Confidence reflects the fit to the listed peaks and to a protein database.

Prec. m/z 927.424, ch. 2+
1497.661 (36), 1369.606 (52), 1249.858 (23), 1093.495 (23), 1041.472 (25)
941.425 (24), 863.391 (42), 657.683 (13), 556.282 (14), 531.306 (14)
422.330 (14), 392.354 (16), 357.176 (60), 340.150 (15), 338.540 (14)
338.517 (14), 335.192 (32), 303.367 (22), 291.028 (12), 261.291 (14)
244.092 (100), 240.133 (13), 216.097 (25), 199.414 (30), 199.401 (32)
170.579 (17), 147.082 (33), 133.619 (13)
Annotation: b(2) at 244.092; b(3) at 357.176; y(12) at 1369.606; y(13) at 1497.661; y(3) at 335.192; a(2) at 216.097; y(9) at 1041.472; b(3)-NH3 at 340.150
ID: NEIQAEQTEM[Oxidation]TEVSTK
Assignment confidence: probable, 90%
Formula: C74H124N20O33S
Theoretical neutral mass: 1852.8360 Da
Explained intensity: 46%
Bonds covered: 5 of 15
Observed mass: 1852.833 Da
Order not fixed by the main ion series: N1-E2, A5-Q7, T8-V13, S14-K16

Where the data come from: Sample from Schistosoma mansoni. Sample details: material: esophageal fragment of adult worm; time: adult, 45 days after mouse infection. Digestion was done with trypsin. Measurements were performed with Q Exactive HF as the instrument.